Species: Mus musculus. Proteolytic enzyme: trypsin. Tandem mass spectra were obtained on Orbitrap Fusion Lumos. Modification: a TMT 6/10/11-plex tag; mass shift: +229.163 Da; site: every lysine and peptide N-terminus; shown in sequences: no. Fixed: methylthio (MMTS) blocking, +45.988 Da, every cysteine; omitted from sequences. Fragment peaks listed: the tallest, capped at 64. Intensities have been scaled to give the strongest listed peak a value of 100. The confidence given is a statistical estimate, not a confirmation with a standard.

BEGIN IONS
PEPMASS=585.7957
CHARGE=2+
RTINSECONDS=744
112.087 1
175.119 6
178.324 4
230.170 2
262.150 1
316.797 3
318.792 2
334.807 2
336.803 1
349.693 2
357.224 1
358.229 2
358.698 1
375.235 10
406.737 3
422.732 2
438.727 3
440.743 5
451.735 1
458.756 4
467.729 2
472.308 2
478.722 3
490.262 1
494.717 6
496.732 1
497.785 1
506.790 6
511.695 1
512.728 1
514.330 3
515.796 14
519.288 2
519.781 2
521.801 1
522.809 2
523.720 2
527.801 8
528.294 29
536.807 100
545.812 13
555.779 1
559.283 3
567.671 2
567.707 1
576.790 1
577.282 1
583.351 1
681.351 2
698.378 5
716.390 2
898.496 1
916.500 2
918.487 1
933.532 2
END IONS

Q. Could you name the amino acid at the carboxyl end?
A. R (arginine).

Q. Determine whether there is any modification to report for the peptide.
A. Yes - phosphorylation on S3.

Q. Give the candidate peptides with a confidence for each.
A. QRS[Phospho]DLSR
Reliability: confident, 99%
Other candidates: none in contention

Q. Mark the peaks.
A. 536.807 [prec-H3PO4^2]; 375.235 [y3]; 175.119 [y1]; 698.378 [b4-H3PO4]; 559.283 [y5-H3PO4]; 514.330 [b2]; 349.693 [b4-H3PO4^2]; 358.229 [b1]; 230.170 [cleaved tag]; 490.262 [y4]; 262.150 [y2]; 583.351 [b3-H3PO4]; 576.790 [prec-H2O^2]; 357.224 [y3-H2O]; 898.496 [b6-H3PO4]; 112.087 [R-NH3 immonium]; 577.282 [prec-NH3^2]

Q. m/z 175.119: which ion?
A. Identity of m/z 175.119: y1 - the last residue (R), charge 1+.

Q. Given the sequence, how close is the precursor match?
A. By calculation the m/z is 585.7951, which means an error of +1.0 ppm.

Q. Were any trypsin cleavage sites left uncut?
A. Yes; the enzyme missed 1, after R2.

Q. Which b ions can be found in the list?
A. b1 and b2.